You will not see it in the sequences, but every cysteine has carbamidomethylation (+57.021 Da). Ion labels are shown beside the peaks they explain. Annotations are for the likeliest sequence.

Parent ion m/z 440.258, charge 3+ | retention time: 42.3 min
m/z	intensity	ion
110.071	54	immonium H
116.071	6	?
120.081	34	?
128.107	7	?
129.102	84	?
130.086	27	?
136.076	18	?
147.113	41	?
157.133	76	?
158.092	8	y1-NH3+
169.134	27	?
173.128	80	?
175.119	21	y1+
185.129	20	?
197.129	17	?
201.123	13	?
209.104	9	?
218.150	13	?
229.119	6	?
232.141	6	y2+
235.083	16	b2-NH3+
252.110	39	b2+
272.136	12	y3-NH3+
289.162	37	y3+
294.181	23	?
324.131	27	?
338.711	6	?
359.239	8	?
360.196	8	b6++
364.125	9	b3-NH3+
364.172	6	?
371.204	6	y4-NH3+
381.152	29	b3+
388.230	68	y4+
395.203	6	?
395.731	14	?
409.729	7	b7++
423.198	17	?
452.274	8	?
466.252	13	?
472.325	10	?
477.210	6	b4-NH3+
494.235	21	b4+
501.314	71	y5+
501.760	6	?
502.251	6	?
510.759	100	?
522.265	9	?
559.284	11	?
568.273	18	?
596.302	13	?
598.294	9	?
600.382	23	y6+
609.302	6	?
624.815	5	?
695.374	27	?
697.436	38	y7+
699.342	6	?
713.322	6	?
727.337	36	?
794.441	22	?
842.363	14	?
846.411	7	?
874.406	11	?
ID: NHEIKPVIVGGR
Certainty: 99%
Modified residues: none | Calculated monoisotopic mass: 1317.7517 Da | Cleavages seen: 10 of 11 | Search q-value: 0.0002 | Observed mass: 1317.752 Da | Order not shown by the fragments: N1-H2

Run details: Cleavage enzyme: trypsin. The spectra come from Orbitrap Exploris 480, and fragmentation was by HCD.